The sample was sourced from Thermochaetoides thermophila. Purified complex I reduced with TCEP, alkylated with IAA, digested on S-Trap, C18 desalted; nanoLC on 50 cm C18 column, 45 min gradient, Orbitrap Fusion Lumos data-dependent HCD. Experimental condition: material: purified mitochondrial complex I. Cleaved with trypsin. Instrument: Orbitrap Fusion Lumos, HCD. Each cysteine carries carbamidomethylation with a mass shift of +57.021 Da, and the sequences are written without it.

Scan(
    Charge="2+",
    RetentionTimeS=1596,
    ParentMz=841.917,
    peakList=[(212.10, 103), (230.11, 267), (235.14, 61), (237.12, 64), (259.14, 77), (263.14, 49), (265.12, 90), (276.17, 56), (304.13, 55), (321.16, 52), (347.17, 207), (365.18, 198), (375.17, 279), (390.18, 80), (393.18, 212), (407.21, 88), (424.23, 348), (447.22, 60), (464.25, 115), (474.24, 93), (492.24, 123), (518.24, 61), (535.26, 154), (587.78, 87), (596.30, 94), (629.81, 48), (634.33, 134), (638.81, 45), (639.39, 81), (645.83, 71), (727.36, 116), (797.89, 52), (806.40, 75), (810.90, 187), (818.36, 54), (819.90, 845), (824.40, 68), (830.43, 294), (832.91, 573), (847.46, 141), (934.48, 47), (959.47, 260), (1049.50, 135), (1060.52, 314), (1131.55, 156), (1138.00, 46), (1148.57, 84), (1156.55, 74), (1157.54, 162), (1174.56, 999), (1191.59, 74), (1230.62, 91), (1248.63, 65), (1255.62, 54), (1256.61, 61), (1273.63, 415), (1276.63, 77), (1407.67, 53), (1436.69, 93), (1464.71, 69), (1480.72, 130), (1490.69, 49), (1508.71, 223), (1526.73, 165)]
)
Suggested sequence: AGTYVNTEGRVQMTR [0.99]
Theoretical neutral mass: 1681.8206 Da | Explained intensity: 75% | Backbone bonds with an ion: 10 of 14 | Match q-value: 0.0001 | Protein's organism: Chaetomium thermophilum | Observed mass: 1681.819 Da
Identified fragments: 1174.56 -> y10-NH3; 832.91 -> precursor-H2O++; 1273.63 -> y11-NH3; 424.23 -> y7++; 1060.52 -> y9-NH3; 830.43 -> y7-NH3; 375.17 -> b4-H2O; 230.11 -> b3; 959.47 -> y8-NH3; 1508.71 -> b14; 393.18 -> b4; 365.18 -> a4; 535.26 -> y4; 847.46 -> y7; 1049.50 -> b10; 634.33 -> y5; 1480.72 -> a14; 492.24 -> b5; 727.36 -> y12++; 464.25 -> a5; 212.10 -> b3-H2O; 596.30 -> y10++; 1436.69 -> y12-NH3; 474.24 -> b5-H2O; 265.12 -> int(TY); 407.21 -> y3; 587.78 -> y10-NH3++; 1148.57 -> b11; 390.18 -> y3-NH3; 259.14 -> y2-NH3; 1276.63 -> b12; 806.40 -> y14++; 1191.59 -> y10; 645.83 -> y11++; 1248.63 -> a12; 237.12 -> int(TY-CO); 518.24 -> y4-NH3; 235.14 -> int(YV-CO); 276.17 -> y2; 818.36 -> b8-H2O; 1407.67 -> b13; 797.89 -> y14-NH3++; 263.14 -> int(YV); 1490.69 -> b14-H2O; 629.81 -> b12-H2O++; 638.81 -> b12++